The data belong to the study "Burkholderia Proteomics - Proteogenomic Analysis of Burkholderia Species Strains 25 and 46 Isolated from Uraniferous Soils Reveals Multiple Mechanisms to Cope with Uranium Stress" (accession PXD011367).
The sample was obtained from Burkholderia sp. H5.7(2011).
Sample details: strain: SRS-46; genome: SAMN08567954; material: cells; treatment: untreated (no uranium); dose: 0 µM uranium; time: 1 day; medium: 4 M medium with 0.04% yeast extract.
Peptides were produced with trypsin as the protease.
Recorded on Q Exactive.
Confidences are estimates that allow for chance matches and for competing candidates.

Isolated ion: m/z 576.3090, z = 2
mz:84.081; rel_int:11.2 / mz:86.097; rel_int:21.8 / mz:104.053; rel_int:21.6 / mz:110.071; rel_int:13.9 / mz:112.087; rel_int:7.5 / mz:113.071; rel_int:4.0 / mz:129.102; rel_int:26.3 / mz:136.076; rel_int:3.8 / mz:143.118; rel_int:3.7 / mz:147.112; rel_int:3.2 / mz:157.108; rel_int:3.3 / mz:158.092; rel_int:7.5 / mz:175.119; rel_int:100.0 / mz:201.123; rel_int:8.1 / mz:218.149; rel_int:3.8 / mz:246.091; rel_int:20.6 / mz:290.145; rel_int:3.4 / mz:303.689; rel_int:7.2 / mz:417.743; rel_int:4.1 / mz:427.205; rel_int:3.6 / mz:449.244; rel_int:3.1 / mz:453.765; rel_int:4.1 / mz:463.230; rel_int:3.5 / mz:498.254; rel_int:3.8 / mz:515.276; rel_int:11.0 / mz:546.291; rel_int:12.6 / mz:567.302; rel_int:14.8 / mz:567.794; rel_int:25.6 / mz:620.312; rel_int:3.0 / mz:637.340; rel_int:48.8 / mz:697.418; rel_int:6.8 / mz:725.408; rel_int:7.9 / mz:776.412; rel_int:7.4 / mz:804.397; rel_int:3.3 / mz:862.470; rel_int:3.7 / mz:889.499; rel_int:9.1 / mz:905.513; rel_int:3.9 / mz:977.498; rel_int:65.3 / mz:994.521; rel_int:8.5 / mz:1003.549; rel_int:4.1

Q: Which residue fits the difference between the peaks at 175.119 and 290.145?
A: They sit 115.026 apart, and that matches aspartate (D) (residue mass 115.027).

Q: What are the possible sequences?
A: MNLRPLHDR, near certain, 99%

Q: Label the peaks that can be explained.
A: imm. L/I = 86.097, imm. M = 104.053, imm. H = 110.071, imm. R-NH3 = 112.087, y1-H2O = 157.108, y1-NH3 = 158.092, y1 = 175.119, b2 = 246.091, y2 = 290.145, y3 = 427.205, y7++ = 453.765, PLHD internal = 463.230, b4-NH3 = 498.254, b4 = 515.276, parent-H2O++ = 567.302, parent-NH3++ = 567.794, y5-NH3 = 620.312, y5 = 637.340, a6 = 697.418, b6 = 725.408, y6-NH3 = 776.412, b7 = 862.470, y7-NH3 = 889.499, b8 = 977.498, y8-NH3 = 1003.549

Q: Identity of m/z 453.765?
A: m/z 453.765 is identified as y7++, representing the last 7 residues (LRPLHDR), charge 2+.

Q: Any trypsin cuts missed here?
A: None.